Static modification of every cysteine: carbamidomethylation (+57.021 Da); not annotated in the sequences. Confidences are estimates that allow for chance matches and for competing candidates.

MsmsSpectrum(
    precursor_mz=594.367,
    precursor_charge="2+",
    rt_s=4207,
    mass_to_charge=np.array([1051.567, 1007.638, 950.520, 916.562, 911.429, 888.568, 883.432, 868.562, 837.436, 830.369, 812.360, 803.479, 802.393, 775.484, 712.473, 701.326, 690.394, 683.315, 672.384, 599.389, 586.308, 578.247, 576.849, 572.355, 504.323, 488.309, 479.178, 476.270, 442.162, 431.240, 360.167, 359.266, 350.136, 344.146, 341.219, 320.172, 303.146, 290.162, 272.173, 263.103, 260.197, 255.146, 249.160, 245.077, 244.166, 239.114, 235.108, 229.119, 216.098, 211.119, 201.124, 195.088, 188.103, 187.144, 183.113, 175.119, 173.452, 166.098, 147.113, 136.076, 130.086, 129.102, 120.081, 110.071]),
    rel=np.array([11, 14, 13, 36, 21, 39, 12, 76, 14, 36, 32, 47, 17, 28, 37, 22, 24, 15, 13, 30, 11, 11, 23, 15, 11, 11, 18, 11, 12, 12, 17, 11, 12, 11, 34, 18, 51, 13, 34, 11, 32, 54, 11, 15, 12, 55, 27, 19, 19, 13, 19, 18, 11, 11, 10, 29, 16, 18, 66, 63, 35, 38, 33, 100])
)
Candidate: YRGVITIIPR
How sure: 99%
Chemical formula: C55H94N16O13 | Matched intensity: 39% | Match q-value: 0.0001 | Protein: SpoIID/LytB domain protein (HMPREF0397_1364, D5RDS9) | Residues: 391-400 | Taxon: Fusobacterium nucleatum | Observed mass: 1186.719 Da
Fragment assignments:
136.076: immonium Y
175.119: y1
255.146: y2-NH3
272.173: y2
303.146: b2-NH3
320.172: b2
360.167: b3-NH3
504.323: y9-NH3 2+
599.389: y5
672.384: b6-H2O
690.394: b6
712.473: y6
775.484: a7
803.479: b7
868.562: y8
888.568: a8
916.562: b8
1007.638: y9-NH3
Probable co-eluting peptide: HTISFDEVIK/2 at m/z 594.82, with y1 147.113, b2 239.114, y2 260.197, y3 359.266, y4 488.309, b6 701.326, b7 830.369, y7 837.436, y8 950.520, y9 1051.567

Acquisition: The sample derives from Fusobacterium nucleatum subsp. nucleatum ATCC 23726. The sample: strain: ATCC 23726; material: cells; genome: NZ_CP028109.1. Enzyme used for proteolysis: trypsin. Setup: Orbitrap Fusion, HCD.